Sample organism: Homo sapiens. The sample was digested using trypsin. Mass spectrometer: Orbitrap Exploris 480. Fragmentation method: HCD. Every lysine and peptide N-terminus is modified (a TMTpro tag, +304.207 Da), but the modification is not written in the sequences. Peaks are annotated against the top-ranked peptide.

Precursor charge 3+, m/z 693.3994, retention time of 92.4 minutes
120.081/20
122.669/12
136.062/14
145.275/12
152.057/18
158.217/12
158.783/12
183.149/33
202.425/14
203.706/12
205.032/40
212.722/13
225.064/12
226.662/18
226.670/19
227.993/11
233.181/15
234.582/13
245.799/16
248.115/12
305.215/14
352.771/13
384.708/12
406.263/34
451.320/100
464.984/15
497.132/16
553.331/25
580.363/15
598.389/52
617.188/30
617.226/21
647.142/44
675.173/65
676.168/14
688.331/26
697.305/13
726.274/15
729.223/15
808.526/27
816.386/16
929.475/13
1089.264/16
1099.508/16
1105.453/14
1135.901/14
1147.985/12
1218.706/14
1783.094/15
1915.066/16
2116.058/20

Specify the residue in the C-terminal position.
The residue is lysine (K).

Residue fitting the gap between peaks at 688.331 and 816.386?
Measured gap 128.055 versus residue mass 128.059: a match to glutamine (Q).

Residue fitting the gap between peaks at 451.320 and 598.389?
The gap amounts to 147.069; the matching residue is phenylalanine (F) at residue mass 147.068.

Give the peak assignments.
120.081 F immonium, 305.215 cleaved tag, 406.263 b1+, 451.320 y1+, 553.331 b2+, 598.389 y2+, 688.331 b3+, 808.526 y4+, 816.386 b4+, 929.475 b5+

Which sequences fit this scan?
TFC[Dioxidation]QLILDPIFK
P(correct): 0.90
Not ruled out: none found

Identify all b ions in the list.
b1, b2, b3, b4 and b5.